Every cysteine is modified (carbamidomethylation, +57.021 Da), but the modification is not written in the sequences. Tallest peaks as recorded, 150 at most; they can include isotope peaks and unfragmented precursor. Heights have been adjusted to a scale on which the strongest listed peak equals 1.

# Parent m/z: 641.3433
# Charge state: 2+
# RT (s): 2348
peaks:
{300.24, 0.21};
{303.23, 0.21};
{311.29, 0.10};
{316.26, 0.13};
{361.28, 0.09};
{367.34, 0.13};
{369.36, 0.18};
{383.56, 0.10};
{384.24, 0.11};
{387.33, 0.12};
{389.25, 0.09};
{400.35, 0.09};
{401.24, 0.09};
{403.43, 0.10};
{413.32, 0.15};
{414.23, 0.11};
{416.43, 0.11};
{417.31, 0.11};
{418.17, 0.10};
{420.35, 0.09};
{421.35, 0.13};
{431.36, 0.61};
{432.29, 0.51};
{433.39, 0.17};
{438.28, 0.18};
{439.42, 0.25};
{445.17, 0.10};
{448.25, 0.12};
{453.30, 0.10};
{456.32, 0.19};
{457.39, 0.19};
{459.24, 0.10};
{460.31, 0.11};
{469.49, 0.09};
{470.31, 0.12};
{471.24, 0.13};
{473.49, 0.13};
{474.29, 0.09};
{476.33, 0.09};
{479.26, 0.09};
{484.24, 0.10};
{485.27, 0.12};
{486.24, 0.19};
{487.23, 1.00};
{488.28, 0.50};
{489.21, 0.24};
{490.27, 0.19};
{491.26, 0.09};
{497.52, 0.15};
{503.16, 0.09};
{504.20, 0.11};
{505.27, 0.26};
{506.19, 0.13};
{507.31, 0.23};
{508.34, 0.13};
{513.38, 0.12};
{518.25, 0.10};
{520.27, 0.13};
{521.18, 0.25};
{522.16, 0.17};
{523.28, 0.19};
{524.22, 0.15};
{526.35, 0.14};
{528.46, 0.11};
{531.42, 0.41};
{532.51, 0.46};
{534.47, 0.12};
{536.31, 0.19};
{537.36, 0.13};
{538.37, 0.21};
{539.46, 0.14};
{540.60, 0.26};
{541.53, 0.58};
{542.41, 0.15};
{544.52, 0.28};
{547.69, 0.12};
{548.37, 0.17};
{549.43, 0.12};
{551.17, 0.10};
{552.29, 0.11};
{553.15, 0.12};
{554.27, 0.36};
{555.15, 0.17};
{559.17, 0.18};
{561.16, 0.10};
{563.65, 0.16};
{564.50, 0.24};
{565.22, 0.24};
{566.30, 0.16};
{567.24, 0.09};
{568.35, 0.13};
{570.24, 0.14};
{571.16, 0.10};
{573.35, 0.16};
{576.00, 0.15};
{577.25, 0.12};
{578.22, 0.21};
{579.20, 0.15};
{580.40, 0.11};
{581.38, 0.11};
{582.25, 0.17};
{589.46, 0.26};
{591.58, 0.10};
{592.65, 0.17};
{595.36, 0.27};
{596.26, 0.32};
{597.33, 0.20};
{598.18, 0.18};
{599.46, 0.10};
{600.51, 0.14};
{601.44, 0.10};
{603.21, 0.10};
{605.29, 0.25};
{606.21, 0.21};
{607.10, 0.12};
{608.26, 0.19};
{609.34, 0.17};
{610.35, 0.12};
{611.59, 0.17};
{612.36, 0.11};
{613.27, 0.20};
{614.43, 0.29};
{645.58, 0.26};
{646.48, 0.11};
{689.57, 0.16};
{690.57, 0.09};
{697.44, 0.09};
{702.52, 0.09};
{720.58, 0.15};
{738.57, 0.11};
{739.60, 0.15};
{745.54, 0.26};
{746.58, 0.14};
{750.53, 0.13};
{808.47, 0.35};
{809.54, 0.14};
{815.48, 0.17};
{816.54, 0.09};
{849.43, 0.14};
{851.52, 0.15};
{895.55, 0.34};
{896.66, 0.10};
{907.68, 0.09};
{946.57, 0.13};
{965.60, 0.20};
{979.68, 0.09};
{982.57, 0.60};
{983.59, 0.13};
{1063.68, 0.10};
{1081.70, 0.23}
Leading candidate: SIVSSYTLQQR [0.99]
Molecular formula: C55H92N16O19
Monoisotopic mass: 1280.6725 Da
Precursor mass error: -0.3 ppm
Bonds covered: 6 of 10
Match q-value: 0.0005
From protein: RESC1/2 CYTH-like domain-containing protein (TCDM_02546, V5BVS4)
Protein's organism: Trypanosoma cruzi
Annotation: 300.24 -> b3+, 303.23 -> y2+, 387.33 -> b4+, 413.32 -> y3-H2O+, 431.36 -> y3+, 456.32 -> b5-H2O+, 541.53 -> y9++, 808.47 -> y6+, 809.54 -> y6+ iso1, 851.52 -> b8+, 895.55 -> y7+, 896.66 -> y7+ iso1, 979.68 -> b9+, 982.57 -> y8+, 983.59 -> y8+ iso1, 1081.70 -> y9+

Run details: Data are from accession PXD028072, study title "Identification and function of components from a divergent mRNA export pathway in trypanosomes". Biological source: Trypanosoma cruzi Dm28c. The sample: strain: Dm28c; genotype: wild type. Proteolysis was carried out with trypsin. Spectrometer: LTQ Orbitrap XL ETD. Fragments were measured at unit resolution, so match them within 0.5 m/z.